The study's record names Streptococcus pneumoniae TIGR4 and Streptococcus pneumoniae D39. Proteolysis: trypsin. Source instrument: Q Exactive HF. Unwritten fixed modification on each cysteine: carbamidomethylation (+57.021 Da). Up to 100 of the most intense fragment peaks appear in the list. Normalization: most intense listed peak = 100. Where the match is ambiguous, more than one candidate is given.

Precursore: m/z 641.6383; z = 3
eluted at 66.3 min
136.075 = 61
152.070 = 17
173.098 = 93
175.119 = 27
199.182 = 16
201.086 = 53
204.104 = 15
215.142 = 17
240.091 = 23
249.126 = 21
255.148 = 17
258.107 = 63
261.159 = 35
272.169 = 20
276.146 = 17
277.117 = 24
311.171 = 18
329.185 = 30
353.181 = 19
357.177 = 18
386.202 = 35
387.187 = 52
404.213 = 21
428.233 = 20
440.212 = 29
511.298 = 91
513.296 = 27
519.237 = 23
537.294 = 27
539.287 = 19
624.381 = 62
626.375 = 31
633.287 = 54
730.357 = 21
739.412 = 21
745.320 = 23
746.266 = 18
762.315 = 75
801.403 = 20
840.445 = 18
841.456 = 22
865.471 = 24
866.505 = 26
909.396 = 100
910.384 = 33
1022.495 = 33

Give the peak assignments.
y3 +QEK: 404.213
y4 +D: 519.237
y5 +N: 633.287
y6 +E: 762.315
y7 +F: 909.396
y8 +L: 1022.495
b2 +AE: 201.086
b3 +G: 258.107
b4 +V: 357.177
y3-H2O: 386.202
y3-NH3: 387.187

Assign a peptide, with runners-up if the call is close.
AEGVATVDSALFENDQEK
Probability correct: 99%

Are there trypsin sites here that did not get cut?
No site was missed.

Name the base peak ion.
At m/z 909.396 the ion is y7, which denotes the last 7 residues (FENDQEK), charge 1+.